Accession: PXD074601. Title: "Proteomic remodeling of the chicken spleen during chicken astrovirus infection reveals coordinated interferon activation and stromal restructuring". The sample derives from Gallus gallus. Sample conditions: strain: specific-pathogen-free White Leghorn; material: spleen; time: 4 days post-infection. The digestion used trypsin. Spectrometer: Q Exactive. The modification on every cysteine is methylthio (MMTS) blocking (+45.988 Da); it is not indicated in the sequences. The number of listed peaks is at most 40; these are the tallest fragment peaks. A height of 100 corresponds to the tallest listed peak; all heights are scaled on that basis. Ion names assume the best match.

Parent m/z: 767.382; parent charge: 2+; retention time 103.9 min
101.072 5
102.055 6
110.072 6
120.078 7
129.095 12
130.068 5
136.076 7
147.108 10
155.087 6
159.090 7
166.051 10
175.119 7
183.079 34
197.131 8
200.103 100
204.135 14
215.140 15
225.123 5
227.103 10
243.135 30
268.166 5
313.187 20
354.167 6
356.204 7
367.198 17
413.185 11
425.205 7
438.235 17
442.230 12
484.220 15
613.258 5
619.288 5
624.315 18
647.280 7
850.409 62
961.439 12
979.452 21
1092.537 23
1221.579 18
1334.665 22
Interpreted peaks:
204.135  y(2)
367.198  y(3)
438.235  y(4)
624.315  y(5)
850.409  y(7)
979.452  y(8)
1092.537  y(9)
1221.579  y(10)
1334.665  y(11)
200.103  b(2)
313.187  b(3)
442.230  b(4)
961.439  y(8)-H2O
183.079  b(2)-NH3
425.205  b(4)-NH3
215.140  int LE-CO
225.123  int LE-H2O
227.103  int EP
243.135  int LE
413.185  int PEW
484.220  int PEWA
647.280  int PEWAY
101.072  imm. Q
102.055  imm. E
136.076  imm. Y
159.090  imm. W
Proposed sequence: AQLEIEPEWAYGK
Confidence in the match: 0.99
Modified residues: none; Explained intensity: 84%; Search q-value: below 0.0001; Order taken from the database: A1-Q2, P7-E8, G12-K13